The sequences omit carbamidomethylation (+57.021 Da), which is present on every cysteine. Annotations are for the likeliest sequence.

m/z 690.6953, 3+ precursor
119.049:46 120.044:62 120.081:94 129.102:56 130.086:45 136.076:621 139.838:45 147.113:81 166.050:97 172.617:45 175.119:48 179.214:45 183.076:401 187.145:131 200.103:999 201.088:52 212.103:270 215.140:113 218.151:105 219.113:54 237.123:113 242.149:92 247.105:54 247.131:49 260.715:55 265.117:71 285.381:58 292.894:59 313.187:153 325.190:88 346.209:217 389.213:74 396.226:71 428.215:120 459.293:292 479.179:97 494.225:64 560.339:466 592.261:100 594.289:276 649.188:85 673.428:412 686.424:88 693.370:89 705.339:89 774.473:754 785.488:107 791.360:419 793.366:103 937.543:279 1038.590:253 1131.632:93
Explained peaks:
y1	147.113
y2	218.151
y3	346.209
y4	459.293
y5	560.339
y6	673.428
y7	774.473
y8	937.543
y9	1038.590
b2	200.103
b3	313.187
b4	428.215
b7	791.360
y1-H2O	129.102
y1-NH3	130.086
b2-NH3	183.076
internal TL-CO	187.145
internal EA	201.088
internal TL	215.140
internal TY-CO	237.123
internal QL	242.149
internal TY	265.117
internal DYEA	479.179
internal QTYT	494.225
immonium Y	136.076
Putative peptide: AQLDYEAIQTYTLTIQAK
Reliability: 0.99
Modifications: none | Monoisotopic mass: 2069.0681 Da | Matched intensity: 73% | Cleavages seen: 13 of 17 | Taxon: Homo sapiens | Stretches of unproven order: A1-Q2, Y5-A7, I8-Q9

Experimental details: Species: Homo sapiens. Protease used: trypsin. Fragmentation was carried out by HCD.